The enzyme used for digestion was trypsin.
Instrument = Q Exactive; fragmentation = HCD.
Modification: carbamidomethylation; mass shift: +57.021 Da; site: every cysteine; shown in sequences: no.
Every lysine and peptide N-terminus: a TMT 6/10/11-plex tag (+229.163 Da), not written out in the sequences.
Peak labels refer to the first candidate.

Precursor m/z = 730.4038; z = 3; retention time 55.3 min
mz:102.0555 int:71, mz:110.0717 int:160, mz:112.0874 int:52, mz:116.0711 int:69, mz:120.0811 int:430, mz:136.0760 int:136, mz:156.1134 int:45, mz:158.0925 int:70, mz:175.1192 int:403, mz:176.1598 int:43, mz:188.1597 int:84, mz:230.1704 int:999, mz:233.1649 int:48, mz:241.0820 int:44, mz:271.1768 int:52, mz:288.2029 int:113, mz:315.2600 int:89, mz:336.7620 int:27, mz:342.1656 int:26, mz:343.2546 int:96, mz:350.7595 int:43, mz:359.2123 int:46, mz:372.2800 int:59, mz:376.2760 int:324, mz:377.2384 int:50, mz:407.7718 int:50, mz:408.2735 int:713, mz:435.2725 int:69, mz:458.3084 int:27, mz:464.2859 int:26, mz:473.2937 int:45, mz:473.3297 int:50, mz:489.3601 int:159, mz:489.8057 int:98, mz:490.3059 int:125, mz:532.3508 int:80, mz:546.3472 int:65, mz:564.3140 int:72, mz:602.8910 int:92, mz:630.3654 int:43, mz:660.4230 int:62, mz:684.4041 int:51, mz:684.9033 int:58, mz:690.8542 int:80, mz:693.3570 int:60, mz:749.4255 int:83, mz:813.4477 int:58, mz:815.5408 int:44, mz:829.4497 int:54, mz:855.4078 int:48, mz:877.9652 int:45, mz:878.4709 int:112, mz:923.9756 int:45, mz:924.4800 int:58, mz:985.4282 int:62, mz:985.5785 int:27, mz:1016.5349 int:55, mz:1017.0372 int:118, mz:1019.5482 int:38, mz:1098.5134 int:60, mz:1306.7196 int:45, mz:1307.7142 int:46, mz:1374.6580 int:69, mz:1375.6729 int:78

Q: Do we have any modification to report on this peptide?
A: Reportable modification: yes; dioxidation on M7.

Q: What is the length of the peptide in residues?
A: It has 13 residues.

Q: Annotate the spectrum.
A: 175.1192 -> y1 +R | 288.2029 -> y2 +I | 435.2725 -> y3 +F | 564.3140 -> y4 +E | 693.3570 -> y5 +E | 985.4282 -> y7 +M[+31.9898]E | 1098.5134 -> y8 +L | 1374.6580 -> y10 +YL | 923.9756 -> y12 2+ +KD | 343.2546 -> b1 +I | 350.7595 -> b2 2+ +K | 815.5408 -> b3 +D | 408.2735 -> b3 2+ | 489.8057 -> b4 2+ +Y | 546.3472 -> b5 2+ +L | 602.8910 -> b6 2+ +L | 684.4041 -> b7 2+ +M[+31.9898] | 813.4477 -> b9 2+ +EE | 877.9652 -> b10 2+ +E | 158.0925 -> y1-NH3 | 271.1768 -> y2-NH3 | 315.2600 -> a1 | 473.2937 -> KD internal | 102.0555 -> E immonium | 112.0874 -> R-NH3 immonium | 120.0811 -> F immonium | 136.0760 -> Y immonium | 230.1704 -> whole tag | 684.9033 -> b7 2+ iso1 | 924.4800 -> y12 2+ iso1 | 1375.6729 -> y10 iso1

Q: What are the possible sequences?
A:
#1 IKDYLLM[+31.9898]EEEFIR - 90%

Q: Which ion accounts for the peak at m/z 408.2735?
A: What appears at m/z 408.2735 is b3 2+, namely the first 3 residues (IKD), charge 2+.